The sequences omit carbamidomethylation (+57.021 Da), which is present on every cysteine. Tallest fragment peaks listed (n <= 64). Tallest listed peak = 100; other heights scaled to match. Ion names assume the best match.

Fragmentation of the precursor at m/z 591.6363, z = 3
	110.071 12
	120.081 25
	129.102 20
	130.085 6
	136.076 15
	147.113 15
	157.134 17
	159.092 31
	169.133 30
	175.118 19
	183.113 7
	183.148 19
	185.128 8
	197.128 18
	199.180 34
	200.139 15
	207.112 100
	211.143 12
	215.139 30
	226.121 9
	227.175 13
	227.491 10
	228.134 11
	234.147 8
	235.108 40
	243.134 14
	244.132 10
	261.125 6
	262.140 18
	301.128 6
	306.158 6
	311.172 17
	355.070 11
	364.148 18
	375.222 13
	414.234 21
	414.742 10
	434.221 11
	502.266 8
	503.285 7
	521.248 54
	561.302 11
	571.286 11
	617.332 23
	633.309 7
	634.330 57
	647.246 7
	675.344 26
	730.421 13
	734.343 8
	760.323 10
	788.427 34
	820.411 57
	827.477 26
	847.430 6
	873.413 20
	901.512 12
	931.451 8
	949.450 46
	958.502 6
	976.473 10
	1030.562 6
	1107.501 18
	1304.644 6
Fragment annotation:
ion	m/z
a2	215.139
y1-H2O	129.102
y9	1107.501
y1	147.113
imm(Y)	136.076
b2	243.134
imm(H)	110.071
y4	434.221
y5	571.286
y8	976.473
y6	734.343
y7	847.430
y1-NH3	130.085
Best match: LEPVNIMELYHSAEK (90%)
Modifications: none | Mass error: +3.2 ppm | Bond coverage: 8 of 14 | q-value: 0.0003 | Measured neutral mass: 1771.887 Da | Residues the ladder does not order: L1-E2, P3-I6, S12-E14
Probably mixed in: SFEWLSQMR, charge 2, m/z 592.28; its peaks: y1 175.118, b2 235.108, y2 306.158, b3 364.148, y4 521.248, y5 634.330, y6 820.411, y7 949.450

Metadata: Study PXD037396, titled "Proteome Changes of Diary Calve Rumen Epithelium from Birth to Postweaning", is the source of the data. The sample was prepared from Bos taurus. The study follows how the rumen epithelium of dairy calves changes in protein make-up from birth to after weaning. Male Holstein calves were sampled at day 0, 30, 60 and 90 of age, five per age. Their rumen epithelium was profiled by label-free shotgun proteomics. Conditions of this sample: strain: Holstein; material: rumen epithelium. The sample was digested using trypsin. For these measurements the instrument was Q Exactive HF and fragmentation was done by HCD.